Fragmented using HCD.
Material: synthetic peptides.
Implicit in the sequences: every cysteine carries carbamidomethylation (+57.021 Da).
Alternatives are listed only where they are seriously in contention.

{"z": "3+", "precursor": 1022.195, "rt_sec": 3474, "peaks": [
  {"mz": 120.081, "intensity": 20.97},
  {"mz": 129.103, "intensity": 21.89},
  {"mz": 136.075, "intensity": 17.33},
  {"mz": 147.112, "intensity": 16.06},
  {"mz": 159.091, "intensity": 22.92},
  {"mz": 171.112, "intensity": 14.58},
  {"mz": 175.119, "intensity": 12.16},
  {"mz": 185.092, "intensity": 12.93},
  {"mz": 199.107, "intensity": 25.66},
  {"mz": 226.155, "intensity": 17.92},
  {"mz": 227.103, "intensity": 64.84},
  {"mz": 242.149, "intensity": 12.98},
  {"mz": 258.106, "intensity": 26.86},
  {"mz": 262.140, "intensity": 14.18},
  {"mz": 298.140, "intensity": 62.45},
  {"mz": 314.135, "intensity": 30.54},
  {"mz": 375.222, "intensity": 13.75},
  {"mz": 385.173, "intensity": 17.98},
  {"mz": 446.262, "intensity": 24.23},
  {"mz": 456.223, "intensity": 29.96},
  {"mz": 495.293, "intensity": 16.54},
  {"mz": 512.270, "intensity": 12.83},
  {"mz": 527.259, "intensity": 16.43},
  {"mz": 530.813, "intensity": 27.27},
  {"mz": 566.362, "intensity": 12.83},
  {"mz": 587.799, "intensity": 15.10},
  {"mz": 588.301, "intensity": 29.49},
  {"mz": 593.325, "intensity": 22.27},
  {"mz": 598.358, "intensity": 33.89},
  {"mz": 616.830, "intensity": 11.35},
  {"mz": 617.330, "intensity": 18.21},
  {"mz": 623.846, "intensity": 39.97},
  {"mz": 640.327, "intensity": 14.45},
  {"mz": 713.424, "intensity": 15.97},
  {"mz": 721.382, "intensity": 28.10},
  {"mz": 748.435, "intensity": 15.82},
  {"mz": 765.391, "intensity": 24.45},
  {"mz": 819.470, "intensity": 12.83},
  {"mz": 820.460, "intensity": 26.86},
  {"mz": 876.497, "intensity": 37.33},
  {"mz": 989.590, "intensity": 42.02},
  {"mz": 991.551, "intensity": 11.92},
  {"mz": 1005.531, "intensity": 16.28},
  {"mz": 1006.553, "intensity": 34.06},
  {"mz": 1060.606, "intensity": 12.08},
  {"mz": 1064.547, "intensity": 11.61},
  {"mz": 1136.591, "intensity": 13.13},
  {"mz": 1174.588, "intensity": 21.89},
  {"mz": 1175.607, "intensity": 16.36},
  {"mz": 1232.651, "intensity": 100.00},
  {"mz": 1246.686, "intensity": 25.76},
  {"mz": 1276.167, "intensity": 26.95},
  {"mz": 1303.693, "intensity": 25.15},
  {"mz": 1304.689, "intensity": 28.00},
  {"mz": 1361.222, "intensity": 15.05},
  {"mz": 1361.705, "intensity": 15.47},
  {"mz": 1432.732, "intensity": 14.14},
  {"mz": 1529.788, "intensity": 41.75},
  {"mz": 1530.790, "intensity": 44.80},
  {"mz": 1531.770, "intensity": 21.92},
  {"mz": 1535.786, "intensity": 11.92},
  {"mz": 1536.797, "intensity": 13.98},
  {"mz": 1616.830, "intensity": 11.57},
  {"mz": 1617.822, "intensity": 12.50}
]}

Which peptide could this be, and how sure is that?
LGAPKVFYIAADMASPEAPESVVQFALDK
Certainty: 99%

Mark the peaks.
- imm. F, 120.081
- y1-H2O, 129.103
- imm. Y, 136.075
- y1, 147.112
- b2, 171.112
- int(SP), 185.092
- int(PE-CO), 199.107
- int(PK), 226.155
- int(PE), 227.103
- b3, 242.149
- int(AAD), 258.106
- y2, 262.140
- int(PEA), 298.140
- int(SPE), 314.135
- y3, 375.222
- int(ASPE), 385.173
- y4, 446.262
- b9^2, 495.293
- int(PESVV), 512.270
- b10^2, 530.813
- b6, 566.362
- y5, 593.325
- y11^2, 616.830
- b12^2, 623.846
- int(PESVVQ), 640.327
- b7, 713.424
- y6, 721.382
- int(PKVFYI), 748.435
- y14^2, 765.391
- y7, 820.460
- b8, 876.497
- b9, 989.590
- y9, 1006.553
- b10, 1060.606
- y11, 1232.651
- b12, 1246.686
- y12, 1303.693
- y12 M+1, 1304.689
- y13, 1432.732
- y14, 1529.788
- y14 M+1, 1530.790
- b15, 1535.786
- b15 M+1, 1536.797
- y15, 1616.830
- y15 M+1, 1617.822

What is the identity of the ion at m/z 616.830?
The peak at m/z 616.830 is assigned to y11^2, which represents the last 11 residues (PESVVQFALDK), charge 2+.